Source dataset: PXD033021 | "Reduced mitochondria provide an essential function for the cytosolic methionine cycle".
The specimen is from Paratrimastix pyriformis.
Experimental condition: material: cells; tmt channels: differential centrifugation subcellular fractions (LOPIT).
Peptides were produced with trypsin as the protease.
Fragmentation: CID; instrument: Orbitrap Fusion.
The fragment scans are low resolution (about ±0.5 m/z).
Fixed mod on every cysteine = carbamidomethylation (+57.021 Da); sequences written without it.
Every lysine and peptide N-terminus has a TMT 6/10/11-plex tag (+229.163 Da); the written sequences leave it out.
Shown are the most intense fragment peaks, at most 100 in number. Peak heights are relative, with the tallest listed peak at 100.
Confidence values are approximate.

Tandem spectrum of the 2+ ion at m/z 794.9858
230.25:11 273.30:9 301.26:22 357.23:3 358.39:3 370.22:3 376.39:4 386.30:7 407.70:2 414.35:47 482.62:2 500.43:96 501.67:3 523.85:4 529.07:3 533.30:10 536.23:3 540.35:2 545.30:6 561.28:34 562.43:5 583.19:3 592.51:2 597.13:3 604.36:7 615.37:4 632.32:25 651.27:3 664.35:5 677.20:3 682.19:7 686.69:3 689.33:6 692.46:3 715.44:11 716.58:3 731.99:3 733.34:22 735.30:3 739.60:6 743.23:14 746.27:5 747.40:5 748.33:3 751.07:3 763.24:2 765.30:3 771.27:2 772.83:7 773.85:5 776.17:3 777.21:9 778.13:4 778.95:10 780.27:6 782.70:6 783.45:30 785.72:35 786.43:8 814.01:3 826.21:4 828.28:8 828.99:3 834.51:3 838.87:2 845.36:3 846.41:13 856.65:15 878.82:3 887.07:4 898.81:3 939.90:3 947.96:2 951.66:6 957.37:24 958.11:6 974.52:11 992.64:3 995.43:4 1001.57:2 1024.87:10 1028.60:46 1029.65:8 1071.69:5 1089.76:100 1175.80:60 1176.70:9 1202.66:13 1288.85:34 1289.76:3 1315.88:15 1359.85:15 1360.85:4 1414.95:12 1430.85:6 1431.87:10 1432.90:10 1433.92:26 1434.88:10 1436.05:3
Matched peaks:
- 500.43: y4
- 615.37: y5
- 743.23: y6
- 856.65: y7
- 1028.60: y9
- 1175.80: y10
- 1288.85: y11
- 301.26: b1
- 414.35: b2
- 561.28: b3
- 632.32: b4
- 733.34: b5
- 846.41: b6
- 974.52: b7
- 1089.76: b8
- 1202.66: b9
- 1315.88: b10
- 1414.95: b11
- 370.22: y3-NH3
- 715.44: b5-H2O
- 1071.69: b8-H2O
- 273.30: a1
- 386.30: a2
- 533.30: a3
- 604.36: a4
- 785.72: precursor-H2O++
- 562.43: b3 isotope
- 716.58: b5-H2O isotope
- 1029.65: y9 isotope
- 1176.70: y10 isotope
- 1289.76: y11 isotope
ID: ALFATLQDILVR, very strong, 99%
Modifications: only the fixed ones
Elemental formula: C71[13C]4H126N17[15N]O19
Calculated mass: 1587.9551 Da
Matched intensity: 65%
Organism: Paratrimastix pyriformis
Cleavage: one end was not made by the enzyme
Order not fixed by the main ion series: none